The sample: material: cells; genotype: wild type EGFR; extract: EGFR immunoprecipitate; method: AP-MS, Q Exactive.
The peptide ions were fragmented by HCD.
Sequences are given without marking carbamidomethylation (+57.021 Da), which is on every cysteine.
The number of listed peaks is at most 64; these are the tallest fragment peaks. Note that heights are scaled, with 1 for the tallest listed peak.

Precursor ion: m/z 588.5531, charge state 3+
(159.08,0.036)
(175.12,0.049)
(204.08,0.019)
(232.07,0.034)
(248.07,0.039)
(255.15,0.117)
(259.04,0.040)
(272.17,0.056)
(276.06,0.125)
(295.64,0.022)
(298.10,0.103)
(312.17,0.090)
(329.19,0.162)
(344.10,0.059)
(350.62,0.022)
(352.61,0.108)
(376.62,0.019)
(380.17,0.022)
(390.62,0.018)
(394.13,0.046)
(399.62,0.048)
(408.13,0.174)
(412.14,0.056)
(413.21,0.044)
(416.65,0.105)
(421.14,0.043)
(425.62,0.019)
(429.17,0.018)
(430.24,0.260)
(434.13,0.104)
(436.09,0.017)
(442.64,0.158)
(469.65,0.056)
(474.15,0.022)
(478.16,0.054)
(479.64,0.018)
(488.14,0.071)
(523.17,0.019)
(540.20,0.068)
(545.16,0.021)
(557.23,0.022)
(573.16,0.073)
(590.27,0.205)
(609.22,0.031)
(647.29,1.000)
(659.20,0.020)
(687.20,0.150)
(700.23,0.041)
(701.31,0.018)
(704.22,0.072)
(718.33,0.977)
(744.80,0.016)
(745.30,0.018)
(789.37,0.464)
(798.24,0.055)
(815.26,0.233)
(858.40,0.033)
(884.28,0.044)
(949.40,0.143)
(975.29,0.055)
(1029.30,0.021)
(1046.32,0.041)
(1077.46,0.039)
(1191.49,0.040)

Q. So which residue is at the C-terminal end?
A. That is arginine (R).

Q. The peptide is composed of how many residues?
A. Peptide length = 15 residues.

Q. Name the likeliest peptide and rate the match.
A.
1. DCCHNQCAAGCTGPR [0.99]

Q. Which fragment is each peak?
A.
175.12: y1
272.17: y2
329.19: y3
430.24: y4
590.27: y5
295.64: y5^2
647.29: y6
718.33: y7
789.37: y8
949.40: y9
1077.46: y10
1191.49: y11
744.80: y13^2
276.06: b2
436.09: b3
573.16: b4
687.20: b5
344.10: b5^2
815.26: b6
408.13: b6^2
975.29: b7
488.14: b7^2
1046.32: b8
255.15: y2-NH3
312.17: y3-NH3
413.21: y4-NH3
399.62: b6-NH3^2
479.64: b7-NH3^2
1029.30: b8-NH3
659.20: b11-NH3^2
248.07: a2
545.16: a4
159.08: internal TG
204.08: internal CA-CO
232.07: internal CA
298.10: internal CH
380.17: internal HNQ
412.14: internal CHN
540.20: internal CHNQ
745.30: y13^2 13C

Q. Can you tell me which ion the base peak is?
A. The m/z 647.29 peak is y6, meaning the last 6 residues (GCTGPR), charge 1+.

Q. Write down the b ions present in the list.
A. b2, b3, b4, b5, b6, b7 and b8.